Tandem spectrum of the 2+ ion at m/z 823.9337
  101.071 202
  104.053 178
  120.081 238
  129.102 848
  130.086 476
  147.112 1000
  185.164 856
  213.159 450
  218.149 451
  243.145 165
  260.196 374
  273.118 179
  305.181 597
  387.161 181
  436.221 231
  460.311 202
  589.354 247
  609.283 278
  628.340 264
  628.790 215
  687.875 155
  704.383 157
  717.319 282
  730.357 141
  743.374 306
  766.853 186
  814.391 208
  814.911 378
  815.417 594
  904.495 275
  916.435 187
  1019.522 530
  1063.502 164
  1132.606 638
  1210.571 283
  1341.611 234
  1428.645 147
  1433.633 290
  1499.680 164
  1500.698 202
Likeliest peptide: SGQNKLDSIDESLLK
Certainty: 0.99
Formula: C69H119N19O27
Monoisotopic mass: 1645.8523 Da
Precursor mass error: +0.3 ppm
Intensity explained: 51%
Bond coverage: 10 of 14
Species: Marchantia polymorpha
Fragment assignments:
imm(Q) 101.071
y1-H2O 129.102
y1-NH3 130.086
y1 147.112
int(NK) 243.145
y2 260.196
b3 273.118
b4 387.161
y4 460.311
y5 589.354
b6 628.340
b12-H2O++ 628.790
y12++ 687.875
y6 704.383
parent-NH3++ 815.417
y8 904.495
y9 1019.522
y10 1132.606

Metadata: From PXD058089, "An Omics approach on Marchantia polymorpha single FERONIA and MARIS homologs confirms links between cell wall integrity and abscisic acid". Material from Marchantia polymorpha was analysed. Experimental condition: run type: fraction series; material: thallus with rhizoids; pooled conditions: Tak-1, Tak-2, Mpfer-1, Mpmri-1; extract: strong cation exchange fractionation; fraction: SCX fraction 7. Peptides were produced with trypsin as the protease. Spectra were acquired by HCD fragmentation; the instrument was Q Exactive Plus.